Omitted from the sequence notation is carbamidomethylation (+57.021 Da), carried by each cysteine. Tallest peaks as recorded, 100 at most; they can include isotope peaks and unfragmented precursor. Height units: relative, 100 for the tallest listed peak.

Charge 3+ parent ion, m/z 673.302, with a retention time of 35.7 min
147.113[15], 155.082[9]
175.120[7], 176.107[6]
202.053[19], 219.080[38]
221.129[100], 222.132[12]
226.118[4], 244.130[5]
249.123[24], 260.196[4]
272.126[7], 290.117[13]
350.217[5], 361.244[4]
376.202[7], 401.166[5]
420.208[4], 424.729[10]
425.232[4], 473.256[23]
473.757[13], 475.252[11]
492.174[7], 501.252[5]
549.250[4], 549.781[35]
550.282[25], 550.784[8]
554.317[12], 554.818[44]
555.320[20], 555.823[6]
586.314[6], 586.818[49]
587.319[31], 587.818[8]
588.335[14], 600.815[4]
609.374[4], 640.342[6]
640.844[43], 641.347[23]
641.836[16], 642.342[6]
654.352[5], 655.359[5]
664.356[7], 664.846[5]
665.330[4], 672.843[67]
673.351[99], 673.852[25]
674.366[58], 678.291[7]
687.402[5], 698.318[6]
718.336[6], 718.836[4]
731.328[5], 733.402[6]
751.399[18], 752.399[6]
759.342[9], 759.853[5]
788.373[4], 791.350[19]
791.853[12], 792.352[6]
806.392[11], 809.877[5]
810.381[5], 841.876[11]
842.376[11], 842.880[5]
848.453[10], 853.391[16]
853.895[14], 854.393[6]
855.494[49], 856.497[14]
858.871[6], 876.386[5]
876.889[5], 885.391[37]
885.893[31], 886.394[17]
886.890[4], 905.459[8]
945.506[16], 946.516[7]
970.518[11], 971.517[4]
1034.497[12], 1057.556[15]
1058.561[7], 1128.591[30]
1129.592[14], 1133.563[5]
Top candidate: TFSTGEDM(+15.99)VEVKEEGSEK
Estimated confidence: near certain, 99%
Modified residues: oxidation on M8 | Molecular formula: C83H132N20O36S | Bonds covered: 12 of 17 | Species: Ectocarpus siliculosus | Observed mass: 2016.884 Da
Labelled peaks: y1 147.113; a2 221.129; a2 isotope 222.132; b2 249.123; y4 420.208; y5 549.250; y6 678.291; y12++ 698.318; y7-H2O 788.373; y14++ 791.350; y14++ isotope 791.853; y14++ 2nd isotope 792.352; y7 806.392; y15-CH4SO++ 809.877; y15-CH4SO++ isotope 810.381; y15++ 841.876; y15++ isotope 842.376; y15++ 2nd isotope 842.880; y16-CH4SO++ 853.391; y16-CH4SO++ isotope 853.895; y16-CH4SO++ 2nd isotope 854.393; y16-H2O++ 876.386; y16-H2O++ isotope 876.889; y16++ 885.391; y16++ isotope 885.893; y16++ 2nd isotope 886.394; y16++ 3rd isotope 886.890; y8 905.459; y9 1034.497; y10 1133.563

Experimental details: The biological material was derived from Ectocarpus siliculosus. Conditions of this sample: strain: Ec32; material: histones from isolated nuclei; extract: acid-extracted histones, SDS-PAGE gel band, protease digest. Protein cleavage by trypsin. MS instrument: Q Exactive HF-X | fragmentation: HCD.